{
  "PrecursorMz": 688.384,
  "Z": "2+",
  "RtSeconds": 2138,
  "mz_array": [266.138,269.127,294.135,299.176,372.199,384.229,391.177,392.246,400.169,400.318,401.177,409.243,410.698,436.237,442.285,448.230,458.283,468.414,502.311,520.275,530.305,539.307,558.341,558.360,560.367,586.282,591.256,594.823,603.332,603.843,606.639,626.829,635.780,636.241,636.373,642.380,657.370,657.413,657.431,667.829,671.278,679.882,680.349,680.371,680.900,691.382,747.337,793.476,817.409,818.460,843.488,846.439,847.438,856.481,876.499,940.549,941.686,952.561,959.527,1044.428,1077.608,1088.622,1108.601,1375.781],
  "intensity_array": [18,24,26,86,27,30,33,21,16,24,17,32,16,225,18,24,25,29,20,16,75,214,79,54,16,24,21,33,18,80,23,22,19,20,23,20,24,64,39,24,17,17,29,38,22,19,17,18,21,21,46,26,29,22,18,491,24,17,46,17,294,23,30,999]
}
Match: (cam)-LQHPWVGIVNR
Assignment confidence: probable
Mods: carbamidomethylation on the N-terminus; Formula: C63H98N20O15; Monoisotopic mass: 1374.7521 Da; Intensity explained: 67%; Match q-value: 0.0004; Precursor neutral mass: 1374.753 Da; Residues the ladder does not order: G7-R11
Peak assignments: 299.18 = b(2) | 384.23 = GIVN internal | 436.24 = b(3) | 520.28 = HPWV internal | 539.31 = y(9)++ | 558.34 = y(5) | 594.82 = y(10)-NH3++ | 603.33 = y(10)++ | 657.41 = y(6) | 679.88 = precursor-NH3++ | 843.49 = y(7) | 940.55 = y(8) | 1077.61 = y(9) | 1375.78 = precursor

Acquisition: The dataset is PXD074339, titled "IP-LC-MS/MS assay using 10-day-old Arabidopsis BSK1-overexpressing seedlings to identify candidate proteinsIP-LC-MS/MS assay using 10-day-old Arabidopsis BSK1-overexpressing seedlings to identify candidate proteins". The analysed material came from Arabidopsis thaliana. Sample details: material: seedlings; time: 10 days; extract: anti-GFP immunoprecipitation. Proteolytic enzyme: trypsin. MS instrument: timsTOF Pro | fragmentation: CID.